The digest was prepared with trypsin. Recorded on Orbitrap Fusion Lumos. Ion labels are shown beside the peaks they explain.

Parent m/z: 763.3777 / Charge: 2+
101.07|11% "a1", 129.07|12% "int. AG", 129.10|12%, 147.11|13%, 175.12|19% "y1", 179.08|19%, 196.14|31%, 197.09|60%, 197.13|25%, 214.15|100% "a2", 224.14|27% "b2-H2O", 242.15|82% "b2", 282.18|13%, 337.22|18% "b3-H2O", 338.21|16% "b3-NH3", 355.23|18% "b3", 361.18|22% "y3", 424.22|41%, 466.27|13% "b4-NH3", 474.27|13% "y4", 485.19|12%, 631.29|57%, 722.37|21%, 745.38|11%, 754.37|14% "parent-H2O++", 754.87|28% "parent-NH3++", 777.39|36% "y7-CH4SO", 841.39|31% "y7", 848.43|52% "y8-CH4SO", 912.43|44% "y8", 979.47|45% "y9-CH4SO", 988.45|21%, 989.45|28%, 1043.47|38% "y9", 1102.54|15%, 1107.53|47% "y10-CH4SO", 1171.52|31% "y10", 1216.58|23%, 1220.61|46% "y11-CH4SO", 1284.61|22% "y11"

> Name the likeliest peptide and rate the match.
QIIQMAGM[Oxidation]YLGER
Assignment confidence: 0.99

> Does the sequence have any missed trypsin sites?
The peptide contains none.

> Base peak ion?
The peak at m/z 214.15 is the ion a2, which here means the first 2 residues (QI), charge 1+, minus CO.

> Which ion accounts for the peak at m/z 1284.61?
That's y11 at m/z 1284.61, in other words the last 11 residues (IQMAGMYLGER), charge 1+.